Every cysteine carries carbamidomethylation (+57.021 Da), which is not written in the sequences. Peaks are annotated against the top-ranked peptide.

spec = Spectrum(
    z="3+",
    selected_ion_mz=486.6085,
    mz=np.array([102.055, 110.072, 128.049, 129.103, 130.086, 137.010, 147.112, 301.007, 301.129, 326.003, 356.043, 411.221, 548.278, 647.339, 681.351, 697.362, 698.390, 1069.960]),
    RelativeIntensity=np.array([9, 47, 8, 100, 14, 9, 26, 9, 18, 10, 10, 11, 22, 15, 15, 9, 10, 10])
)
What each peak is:
ion	m/z
y1	147.112
y3	411.221
y4	548.278
y5	647.339
b6	698.390
y1-H2O	129.103
y1-NH3	130.086
b6-NH3	681.351
HY internal	301.129
Imm-H	110.072
Possible identities: {"KLNDLNLVHYTK": "90%"}
Mods: none | Theoretical neutral mass: 1456.8038 Da | Mass error: -0.1 ppm | Backbone bonds with an ion: 5 of 11 | Source protein: Putative iron (Metal) dependent repressor, DtxR family (NVIE_007560, A0A060HE87) | Precursor neutral mass: 1456.804 Da | Residues the ladder does not order: K1-N6, Y10-T11

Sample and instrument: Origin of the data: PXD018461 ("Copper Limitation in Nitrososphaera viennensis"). Organism of origin: Nitrososphaera viennensis EN76. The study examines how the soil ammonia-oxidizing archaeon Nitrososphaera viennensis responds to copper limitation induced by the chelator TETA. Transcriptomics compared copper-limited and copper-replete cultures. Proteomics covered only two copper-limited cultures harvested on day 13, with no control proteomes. Biomass filtered, bead-beating lysis, TRIzol protein extraction, methanol/acetone wash, in-solution Lys-C/trypsin digestion, desalting; 0.5 µg peptides on EASY-Spray C18, label-free DDA HCD on Q Exactive Plus. The enzyme used for digestion was trypsin. These spectra were measured on Q Exactive Plus. Processing: isotope clusters collapsed and converted to charge 1; other peaks left as measured.